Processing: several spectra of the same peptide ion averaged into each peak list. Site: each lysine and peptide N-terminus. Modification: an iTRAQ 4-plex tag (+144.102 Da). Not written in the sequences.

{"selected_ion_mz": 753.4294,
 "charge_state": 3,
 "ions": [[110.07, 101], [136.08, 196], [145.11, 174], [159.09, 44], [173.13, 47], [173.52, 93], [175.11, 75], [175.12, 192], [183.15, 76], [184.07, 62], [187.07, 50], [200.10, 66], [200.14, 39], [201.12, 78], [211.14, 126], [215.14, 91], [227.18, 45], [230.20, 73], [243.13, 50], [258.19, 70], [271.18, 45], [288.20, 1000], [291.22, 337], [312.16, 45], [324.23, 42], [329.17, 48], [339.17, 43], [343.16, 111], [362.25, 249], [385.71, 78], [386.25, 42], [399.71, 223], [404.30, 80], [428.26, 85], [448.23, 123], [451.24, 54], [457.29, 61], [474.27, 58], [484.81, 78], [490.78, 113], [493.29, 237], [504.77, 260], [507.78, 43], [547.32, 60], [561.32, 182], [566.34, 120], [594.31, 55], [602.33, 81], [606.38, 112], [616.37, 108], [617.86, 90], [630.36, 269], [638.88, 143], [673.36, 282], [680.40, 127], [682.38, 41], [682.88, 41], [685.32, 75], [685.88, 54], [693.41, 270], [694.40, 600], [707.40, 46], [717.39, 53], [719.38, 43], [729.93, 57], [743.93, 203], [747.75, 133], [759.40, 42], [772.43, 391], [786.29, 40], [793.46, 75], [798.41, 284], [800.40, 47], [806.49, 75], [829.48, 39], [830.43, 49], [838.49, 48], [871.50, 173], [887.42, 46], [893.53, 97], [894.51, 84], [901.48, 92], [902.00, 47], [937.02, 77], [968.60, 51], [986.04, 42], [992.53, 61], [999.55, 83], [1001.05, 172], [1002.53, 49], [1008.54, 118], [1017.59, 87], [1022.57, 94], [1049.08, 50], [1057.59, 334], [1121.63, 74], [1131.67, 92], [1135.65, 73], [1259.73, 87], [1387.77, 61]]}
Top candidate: LQALRELYQQVVAQADLR
ID confidence: very high, 99%
Alternative assignments: n/a
PTMs: only the fixed ones; Formula: C97[13C]3H168N29[15N]O29; Monoisotopic mass: 2257.2664 Da; Cleavages seen: 14 of 17
Fragment matches: {"288.20": "y2", "694.40": "b10²⁺", "772.43": "y7", "673.36": "y6", "630.36": "b9²⁺", "743.93": "b11²⁺", "136.08": "Imm-Y", "175.12": "y1", "145.11": "cleaved tag", "871.50": "y8", "1001.05": "y17²⁺", "747.75": "precursor-NH3³⁺", "566.34": "b8²⁺", "1131.67": "b8", "215.14": "internal-EL-CO", "1259.73": "b9", "428.26": "b6²⁺", "999.55": "y9", "602.33": "y5", "484.81": "b7²⁺", "937.02": "y16²⁺", "793.46": "b12²⁺", "230.20": "a1", "258.19": "b1", "200.10": "internal-QA", "1387.77": "b10", "457.29": "b3", "992.53": "y17-NH3²⁺", "474.27": "y4", "685.88": "b10-NH3²⁺", "968.60": "b7", "187.07": "internal-AD", "243.13": "internal-EL", "838.49": "b6-NH3", "271.18": "y2-NH3", "986.04": "b16²⁺", "386.25": "b2"}

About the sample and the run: The sample was prepared from Plasmodium falciparum. The experiment used HCD for fragmentation.